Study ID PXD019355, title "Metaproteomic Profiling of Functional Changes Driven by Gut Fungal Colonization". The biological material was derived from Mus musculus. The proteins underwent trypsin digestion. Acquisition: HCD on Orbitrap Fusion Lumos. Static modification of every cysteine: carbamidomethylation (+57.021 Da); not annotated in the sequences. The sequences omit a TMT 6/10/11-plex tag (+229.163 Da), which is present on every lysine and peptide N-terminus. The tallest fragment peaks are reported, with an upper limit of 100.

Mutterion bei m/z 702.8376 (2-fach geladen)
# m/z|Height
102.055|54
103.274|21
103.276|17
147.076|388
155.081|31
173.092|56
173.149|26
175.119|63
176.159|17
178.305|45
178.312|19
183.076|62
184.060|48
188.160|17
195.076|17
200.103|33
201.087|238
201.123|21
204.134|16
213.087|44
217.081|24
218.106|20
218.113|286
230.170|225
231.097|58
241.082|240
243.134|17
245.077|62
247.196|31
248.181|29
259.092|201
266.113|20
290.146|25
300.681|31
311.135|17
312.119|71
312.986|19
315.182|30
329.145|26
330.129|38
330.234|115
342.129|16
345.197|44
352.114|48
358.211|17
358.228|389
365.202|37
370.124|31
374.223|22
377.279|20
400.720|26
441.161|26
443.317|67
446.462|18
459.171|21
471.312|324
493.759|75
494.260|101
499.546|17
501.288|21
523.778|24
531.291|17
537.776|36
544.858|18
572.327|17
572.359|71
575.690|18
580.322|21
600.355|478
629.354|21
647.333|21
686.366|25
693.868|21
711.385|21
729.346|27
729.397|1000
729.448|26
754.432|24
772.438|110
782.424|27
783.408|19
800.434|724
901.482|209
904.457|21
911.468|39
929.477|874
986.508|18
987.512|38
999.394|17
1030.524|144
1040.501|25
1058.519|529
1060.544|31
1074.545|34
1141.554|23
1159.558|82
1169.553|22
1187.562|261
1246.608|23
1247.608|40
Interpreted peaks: Imm-E = 102.055 | y1 = 147.076 | y2-H2O = 200.103 | y2-NH3 = 201.087 | y2 = 218.113 | tag ion = 230.170 | internal-EE-CO = 231.097 | internal-EE-H2O = 241.082 | internal-LE = 243.134 | internal-EE = 259.092 | y3-H2O = 329.145 | y3-NH3 = 330.129 | a1 = 330.234 | b1 = 358.228 | a2 = 443.317 | y4-NH3 = 459.171 | b2 = 471.312 | a3 = 572.359 | b3 = 600.355 | b4-H2O = 711.385 | b4 = 729.397 | a5 = 772.438 | b5-H2O = 782.424 | b5-NH3 = 783.408 | b5 = 800.434 | a6 = 901.482 | b6-H2O = 911.468 | b6 = 929.477 | a7 = 1030.524 | b7-H2O = 1040.501 | b7 = 1058.519 | b8-H2O = 1169.553 | b8 = 1187.562
Sequences that fit:
1. QLEEAEEEAQ - 0.99
Calculated monoisotopic mass: 1403.6619 Da; Precursor error: -0.9 ppm; Matched intensity: 78%; Species: Mus musculus